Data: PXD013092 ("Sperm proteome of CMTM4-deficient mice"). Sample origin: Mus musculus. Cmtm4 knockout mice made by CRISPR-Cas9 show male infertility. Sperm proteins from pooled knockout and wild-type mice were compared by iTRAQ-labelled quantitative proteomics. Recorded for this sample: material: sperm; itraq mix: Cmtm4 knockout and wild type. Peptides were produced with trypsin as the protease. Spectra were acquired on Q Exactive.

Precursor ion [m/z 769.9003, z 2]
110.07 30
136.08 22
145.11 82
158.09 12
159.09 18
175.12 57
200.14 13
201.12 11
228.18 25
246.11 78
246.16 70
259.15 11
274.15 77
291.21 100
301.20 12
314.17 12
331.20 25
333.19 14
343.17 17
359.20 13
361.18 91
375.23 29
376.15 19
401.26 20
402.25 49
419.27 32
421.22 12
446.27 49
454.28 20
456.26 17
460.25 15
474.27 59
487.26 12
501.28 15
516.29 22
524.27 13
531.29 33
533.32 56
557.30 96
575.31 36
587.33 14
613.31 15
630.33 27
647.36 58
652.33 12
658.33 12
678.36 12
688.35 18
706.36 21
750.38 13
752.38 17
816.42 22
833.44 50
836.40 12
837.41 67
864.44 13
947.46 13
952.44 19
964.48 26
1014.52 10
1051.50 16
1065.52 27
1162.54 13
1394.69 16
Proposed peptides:
1. [iTRAQ4plex]-ESLTMWNNQK[iTRAQ4plex] (99%)
Modified residues: an iTRAQ 4-plex tag on the N-terminus and an iTRAQ 4-plex tag on K10
Formula: C61[13C]6H107N17[15N]2O20S
Calculated monoisotopic mass: 1537.7802 Da
Cleavages seen: 9 of 9
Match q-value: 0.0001
Fragment assignments: 145.11 -> cleaved tag; 159.09 -> imm W; 201.12 -> internal SL; 246.16 -> a1; 274.15 -> b1; 291.21 -> y1; 333.19 -> a2; 343.17 -> b2-18; 361.18 -> b2; 401.26 -> y2-18; 402.25 -> y2-17; 419.27 -> y2; 446.27 -> a3; 456.26 -> b3-18; 474.27 -> b3; 516.29 -> y3-17; 533.32 -> y3; 557.30 -> b4-18; 575.31 -> b4; 630.33 -> y4-17; 647.36 -> y4; 678.36 -> a5; 688.35 -> b5-18; 706.36 -> b5; 816.42 -> y5-17; 833.44 -> y5; 947.46 -> y6-17; 964.48 -> y6; 1065.52 -> y7